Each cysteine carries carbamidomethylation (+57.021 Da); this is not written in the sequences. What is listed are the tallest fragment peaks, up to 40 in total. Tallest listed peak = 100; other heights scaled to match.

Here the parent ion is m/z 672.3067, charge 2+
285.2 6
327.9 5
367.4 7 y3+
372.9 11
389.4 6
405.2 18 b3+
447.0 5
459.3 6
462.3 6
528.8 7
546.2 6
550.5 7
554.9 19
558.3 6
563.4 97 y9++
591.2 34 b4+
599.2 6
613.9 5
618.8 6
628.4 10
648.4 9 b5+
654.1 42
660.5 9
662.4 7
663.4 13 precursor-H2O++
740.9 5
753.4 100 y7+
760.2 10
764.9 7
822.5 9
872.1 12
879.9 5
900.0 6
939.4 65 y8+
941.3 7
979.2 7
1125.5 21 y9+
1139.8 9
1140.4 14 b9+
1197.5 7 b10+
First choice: FAWWGAEEYGK
Confidence: near certain
Modified residues: none
Chemical formula: C66H82N14O17
Intensity explained: 60%
Observed mass: 1342.599 Da

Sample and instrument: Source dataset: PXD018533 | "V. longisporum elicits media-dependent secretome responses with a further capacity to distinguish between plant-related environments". The analysed material came from Verticillium longisporum. Cleavage enzyme: trypsin. Instrument: LTQ Orbitrap Velos, CID. The fragment scans are low resolution (about ±0.5 m/z).